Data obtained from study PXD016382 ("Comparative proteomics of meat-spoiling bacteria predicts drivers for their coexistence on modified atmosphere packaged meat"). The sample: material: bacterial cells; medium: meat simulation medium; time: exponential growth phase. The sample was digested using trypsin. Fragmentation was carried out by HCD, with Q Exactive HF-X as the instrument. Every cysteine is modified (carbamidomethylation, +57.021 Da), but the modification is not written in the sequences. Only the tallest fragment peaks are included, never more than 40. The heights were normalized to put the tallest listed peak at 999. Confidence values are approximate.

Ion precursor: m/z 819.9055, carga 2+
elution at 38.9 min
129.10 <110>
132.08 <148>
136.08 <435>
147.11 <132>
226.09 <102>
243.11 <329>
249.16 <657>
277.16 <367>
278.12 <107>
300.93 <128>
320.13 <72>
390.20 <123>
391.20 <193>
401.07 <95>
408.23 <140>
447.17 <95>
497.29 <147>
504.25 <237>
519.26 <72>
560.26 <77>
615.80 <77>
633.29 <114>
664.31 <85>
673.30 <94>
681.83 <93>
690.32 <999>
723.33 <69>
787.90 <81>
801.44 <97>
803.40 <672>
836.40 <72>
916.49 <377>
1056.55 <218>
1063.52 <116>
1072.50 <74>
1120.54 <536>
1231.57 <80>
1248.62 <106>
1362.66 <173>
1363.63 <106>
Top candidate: LYNQGM(+15.99)ILGENNEK [99%]
Mods: oxidation on M6
Chemical formula: C69H111N19O25S
Theoretical neutral mass: 1637.7719 Da
Mass error: +15.0 ppm
Intensity explained: 83%
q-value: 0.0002
Measured neutral mass: 1637.796 Da
Order not shown by the fragments: L1-Y2, N12-E13
Matched peaks:
129.10 <110> <y1-H2O>
132.08 <148> <n/a>
136.08 <435> <Imm-Y>
147.11 <132> <y1>
226.09 <102> <n/a>
243.11 <329> <internal NQ>
249.16 <657> <a2>
277.16 <367> <b2>
278.12 <107> <internal YN>
300.93 <128> <n/a>
320.13 <72> <n/a>
390.20 <123> <y3>
391.20 <193> <b3>
401.07 <95> <n/a>
408.23 <140> <n/a>
447.17 <95> <internal NQGM(+15.99)>
497.29 <147> <n/a>
504.25 <237> <y4>
519.26 <72> <b4>
560.26 <77> <n/a>
615.80 <77> <y11-H2O 2+>
633.29 <114> <y5>
664.31 <85> <n/a>
673.30 <94> <n/a>
681.83 <93> <y12 2+>
690.32 <999> <y6>
723.33 <69> <b6>
787.90 <81> <precursor-CH4SO 2+>
801.44 <97> <n/a>
803.40 <672> <y7>
836.40 <72> <b7>
916.49 <377> <y8>
1056.55 <218> <y10-CH4SO>
1063.52 <116> <y9>
1072.50 <74> <n/a>
1120.54 <536> <y10>
1231.57 <80> <y11-NH3>
1248.62 <106> <y11>
1362.66 <173> <y12>
1363.63 <106> <n/a>